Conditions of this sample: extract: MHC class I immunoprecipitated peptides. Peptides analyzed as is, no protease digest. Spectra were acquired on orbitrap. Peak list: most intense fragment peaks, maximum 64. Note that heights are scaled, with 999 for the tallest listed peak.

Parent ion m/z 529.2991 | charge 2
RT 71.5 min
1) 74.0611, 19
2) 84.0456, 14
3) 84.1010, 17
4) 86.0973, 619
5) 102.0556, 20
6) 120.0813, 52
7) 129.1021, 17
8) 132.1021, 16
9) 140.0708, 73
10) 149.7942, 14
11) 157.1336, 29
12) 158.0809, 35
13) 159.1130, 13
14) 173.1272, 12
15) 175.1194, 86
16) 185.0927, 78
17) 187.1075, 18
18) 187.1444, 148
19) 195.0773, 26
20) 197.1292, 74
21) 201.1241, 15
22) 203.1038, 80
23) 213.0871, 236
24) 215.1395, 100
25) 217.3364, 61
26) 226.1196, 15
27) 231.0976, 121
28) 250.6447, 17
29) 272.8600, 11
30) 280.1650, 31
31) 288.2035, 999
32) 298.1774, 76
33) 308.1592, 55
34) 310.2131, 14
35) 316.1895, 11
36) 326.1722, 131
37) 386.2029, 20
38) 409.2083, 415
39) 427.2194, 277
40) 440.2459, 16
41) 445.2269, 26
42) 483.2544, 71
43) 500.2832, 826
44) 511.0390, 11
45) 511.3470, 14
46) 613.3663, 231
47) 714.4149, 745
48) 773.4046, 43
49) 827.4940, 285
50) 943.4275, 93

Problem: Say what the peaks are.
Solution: y_1 at 175.1194 | y_2 at 288.2035 | y_4 at 500.2832 | y_4++ at 250.6447 | y_5 at 613.3663 | y_6 at 714.4149 | y_7 at 827.4940 | b_2 at 231.0976 | b_4 at 445.2269 | y_3-NH3 at 386.2029 | y_4-NH3 at 483.2544 | b_2-H2O at 213.0871 | b_3-H2O at 326.1722 | b_4-H2O at 427.2194 | a_1 at 102.0556 | a_2 at 203.1038 | a_3 at 316.1895 | internal TI-CO at 187.1444 | internal TI-H2O at 197.1292 | internal TI at 215.1395 | Imm-T at 74.0611 | Imm-E-H2O at 84.0456 | Imm-L/I at 86.0973

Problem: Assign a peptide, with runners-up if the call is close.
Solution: ETITIPDLR
Conf.: 99%

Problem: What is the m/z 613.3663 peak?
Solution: m/z 613.3663: y_5, the last 5 residues (IPDLR), charge 1+.

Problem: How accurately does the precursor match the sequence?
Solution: The expected m/z is 529.2980, making the error +2.0 ppm.